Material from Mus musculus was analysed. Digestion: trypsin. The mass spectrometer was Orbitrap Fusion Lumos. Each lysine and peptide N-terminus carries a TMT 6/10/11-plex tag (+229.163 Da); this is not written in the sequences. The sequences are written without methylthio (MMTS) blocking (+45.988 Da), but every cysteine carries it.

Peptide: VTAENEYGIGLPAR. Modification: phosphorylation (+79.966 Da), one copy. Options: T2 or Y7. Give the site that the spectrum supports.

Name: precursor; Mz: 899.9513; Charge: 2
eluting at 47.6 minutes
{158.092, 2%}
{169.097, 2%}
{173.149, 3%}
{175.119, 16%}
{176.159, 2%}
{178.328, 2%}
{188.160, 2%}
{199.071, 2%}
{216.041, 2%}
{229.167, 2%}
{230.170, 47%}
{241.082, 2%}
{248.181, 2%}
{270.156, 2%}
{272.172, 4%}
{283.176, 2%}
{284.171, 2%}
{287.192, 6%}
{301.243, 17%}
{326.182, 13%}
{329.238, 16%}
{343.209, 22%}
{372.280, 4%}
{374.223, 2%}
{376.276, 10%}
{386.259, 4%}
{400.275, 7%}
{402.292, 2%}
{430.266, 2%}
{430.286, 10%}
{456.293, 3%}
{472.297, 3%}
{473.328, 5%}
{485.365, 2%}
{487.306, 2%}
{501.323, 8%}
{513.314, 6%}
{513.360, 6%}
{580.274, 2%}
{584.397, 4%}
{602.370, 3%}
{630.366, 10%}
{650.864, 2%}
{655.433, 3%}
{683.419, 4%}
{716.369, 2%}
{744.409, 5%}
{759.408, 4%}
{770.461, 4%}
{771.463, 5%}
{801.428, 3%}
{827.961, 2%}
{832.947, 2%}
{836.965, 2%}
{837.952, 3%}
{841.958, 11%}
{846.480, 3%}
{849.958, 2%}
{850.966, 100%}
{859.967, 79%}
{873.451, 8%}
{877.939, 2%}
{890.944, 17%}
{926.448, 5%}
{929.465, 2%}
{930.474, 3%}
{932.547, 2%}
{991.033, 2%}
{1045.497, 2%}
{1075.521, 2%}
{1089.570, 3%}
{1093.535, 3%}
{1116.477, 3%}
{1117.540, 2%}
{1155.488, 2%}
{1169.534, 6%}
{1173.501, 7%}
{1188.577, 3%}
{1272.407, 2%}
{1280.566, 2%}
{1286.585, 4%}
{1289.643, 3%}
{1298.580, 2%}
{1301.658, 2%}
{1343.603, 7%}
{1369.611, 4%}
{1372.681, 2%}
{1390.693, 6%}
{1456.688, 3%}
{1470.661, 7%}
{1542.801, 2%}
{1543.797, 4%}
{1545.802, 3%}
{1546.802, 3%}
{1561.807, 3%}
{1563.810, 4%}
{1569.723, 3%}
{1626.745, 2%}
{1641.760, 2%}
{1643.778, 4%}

For b2 at 430.286, b4 at 630.366 and b6 at 873.451, Y7 gives a match and placement on T2 gives none. The site is Y7: VTAENEY[Phospho]GIGLPAR.

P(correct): 99%
Ions assigned:
158.092 → y1-NH3
169.097 → internal PA
175.119 → y1
216.041 → imm Y(ph)
230.170 → intact tag
301.243 → a1
326.182 → y3-NH3
329.238 → b1
343.209 → y3
402.292 → a2
430.286 → b2
456.293 → y4
473.328 → a3
501.323 → b3
513.314 → y5
602.370 → a4
630.366 → b4
683.419 → y7
744.409 → b5
850.966 → p-H3PO4(2+)
873.451 → b6
890.944 → p-H2O(2+)
926.448 → y8
1116.477 → b7
1155.488 → b8-H2O
1169.534 → y10
1173.501 → b8
1280.566 → y11-H2O
1286.585 → b9
1298.580 → y11
1343.603 → b10
1369.611 → y12
1456.688 → b11
1470.661 → y13